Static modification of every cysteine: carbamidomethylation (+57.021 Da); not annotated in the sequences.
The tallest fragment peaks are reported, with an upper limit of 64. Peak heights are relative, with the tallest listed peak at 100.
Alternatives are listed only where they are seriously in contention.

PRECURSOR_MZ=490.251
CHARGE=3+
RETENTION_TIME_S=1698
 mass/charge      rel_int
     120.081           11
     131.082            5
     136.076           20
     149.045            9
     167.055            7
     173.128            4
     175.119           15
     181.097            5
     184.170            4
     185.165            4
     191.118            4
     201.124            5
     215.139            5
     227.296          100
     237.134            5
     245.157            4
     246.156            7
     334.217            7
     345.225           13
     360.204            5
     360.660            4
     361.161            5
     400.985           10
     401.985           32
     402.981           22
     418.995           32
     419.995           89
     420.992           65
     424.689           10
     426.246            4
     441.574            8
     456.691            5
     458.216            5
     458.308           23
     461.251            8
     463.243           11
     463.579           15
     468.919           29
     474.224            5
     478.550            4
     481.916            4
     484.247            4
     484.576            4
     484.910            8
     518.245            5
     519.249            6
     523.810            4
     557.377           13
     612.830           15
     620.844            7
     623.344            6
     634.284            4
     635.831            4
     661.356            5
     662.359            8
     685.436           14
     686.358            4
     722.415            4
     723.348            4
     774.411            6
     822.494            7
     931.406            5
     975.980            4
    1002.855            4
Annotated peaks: 175.119 -> y1 | 181.097 -> b2-CH4SO | 246.156 -> y2 | 345.225 -> y3 | 456.691 -> b7^2 | 458.308 -> y4 | 468.919 -> precursor-CH4SO^3 | 484.247 -> precursor-H2O^3 | 484.576 -> precursor-NH3^3 | 557.377 -> y5 | 612.830 -> y10^2 | 661.356 -> y11^2 | 685.436 -> y6 | 822.494 -> y7
Interpretation: M[Oxidation]PCQ[Deamidated]LHQVIVAR
Confidence in the match: 95%
Mods: oxidation on M1 and deamidation on Q4 | Calculated mass: 1467.7326 Da | Matched intensity: 21% | Bonds covered: 9 of 11 | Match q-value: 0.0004 | Residues the ladder does not order: C3-L5

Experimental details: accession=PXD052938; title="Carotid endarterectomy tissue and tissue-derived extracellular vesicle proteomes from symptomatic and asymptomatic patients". The material is from Homo sapiens. Digestion protease: trypsin. Acquisition details: instrument Orbitrap Exploris 480, fragmentation HCD.